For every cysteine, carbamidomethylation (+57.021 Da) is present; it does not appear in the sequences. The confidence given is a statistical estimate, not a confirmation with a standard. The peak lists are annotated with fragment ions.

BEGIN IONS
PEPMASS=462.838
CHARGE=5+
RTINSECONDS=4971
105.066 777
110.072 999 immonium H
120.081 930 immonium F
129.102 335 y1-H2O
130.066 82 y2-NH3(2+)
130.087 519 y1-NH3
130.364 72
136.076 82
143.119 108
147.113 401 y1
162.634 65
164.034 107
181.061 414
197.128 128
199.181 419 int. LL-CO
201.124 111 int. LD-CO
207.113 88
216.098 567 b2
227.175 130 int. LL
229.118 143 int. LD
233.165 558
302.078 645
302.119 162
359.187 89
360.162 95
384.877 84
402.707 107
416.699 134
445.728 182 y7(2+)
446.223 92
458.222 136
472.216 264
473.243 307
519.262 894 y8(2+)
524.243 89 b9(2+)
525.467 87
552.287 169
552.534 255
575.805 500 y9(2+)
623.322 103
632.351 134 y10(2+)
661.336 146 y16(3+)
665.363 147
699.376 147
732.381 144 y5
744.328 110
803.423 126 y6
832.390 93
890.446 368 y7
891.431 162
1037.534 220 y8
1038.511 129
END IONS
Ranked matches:
- SQLDDHTIHLLFSANRWEK (99%)
Modifications: none | Chemical formula: C103H156N30O31 | Calculated mass: 2309.1553 Da | Explained intensity: 56% | Cleavages seen: 9 of 18 | Precursor neutral mass: 2309.154 Da

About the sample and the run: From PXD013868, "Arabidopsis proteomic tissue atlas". This sample is of Arabidopsis thaliana origin. The sample: strain: Columbia-0; genotype: wild type. The protease used was trypsin. Which instrument and fragmentation? Q Exactive HF and HCD.